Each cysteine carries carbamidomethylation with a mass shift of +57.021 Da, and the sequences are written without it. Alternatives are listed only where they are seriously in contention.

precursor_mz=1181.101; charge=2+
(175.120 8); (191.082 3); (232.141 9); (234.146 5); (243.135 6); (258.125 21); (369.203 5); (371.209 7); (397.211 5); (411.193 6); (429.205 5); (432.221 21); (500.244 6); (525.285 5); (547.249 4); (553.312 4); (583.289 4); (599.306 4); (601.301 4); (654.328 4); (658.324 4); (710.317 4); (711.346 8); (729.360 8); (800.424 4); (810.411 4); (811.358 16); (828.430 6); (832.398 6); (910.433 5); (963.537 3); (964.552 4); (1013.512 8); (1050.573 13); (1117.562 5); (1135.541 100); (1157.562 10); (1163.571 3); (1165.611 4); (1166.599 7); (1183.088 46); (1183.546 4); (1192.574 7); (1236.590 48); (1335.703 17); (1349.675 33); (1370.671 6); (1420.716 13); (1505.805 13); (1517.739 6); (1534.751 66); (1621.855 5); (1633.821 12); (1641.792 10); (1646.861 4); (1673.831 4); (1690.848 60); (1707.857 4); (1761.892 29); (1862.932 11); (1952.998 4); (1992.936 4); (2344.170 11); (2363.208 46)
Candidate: AVADELAADGLGLDSPELAAIGHR (prob. 0.90)
Modifications: none
Molecular formula: C101H165N29O36
Calculated monoisotopic mass: 2360.1972 Da
Bonds covered: 9 of 23
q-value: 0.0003
Source protein: Acetate kinase (ackA, A0ABY3Z043)
Peak labels: 175.120 -> y1, 369.203 -> y3, 553.312 -> y5, 599.306 -> b6, 963.537 -> y9, 1050.573 -> y10, 1165.611 -> y11, 1335.703 -> y13, 1505.805 -> y15, 1673.831 -> y17-18

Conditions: Species: Streptomyces rimosus subsp. rimosus. Digestion protease: trypsin. MS instrument: Q Exactive HF. The software merged each recognised isotope cluster into one peak at charge 1.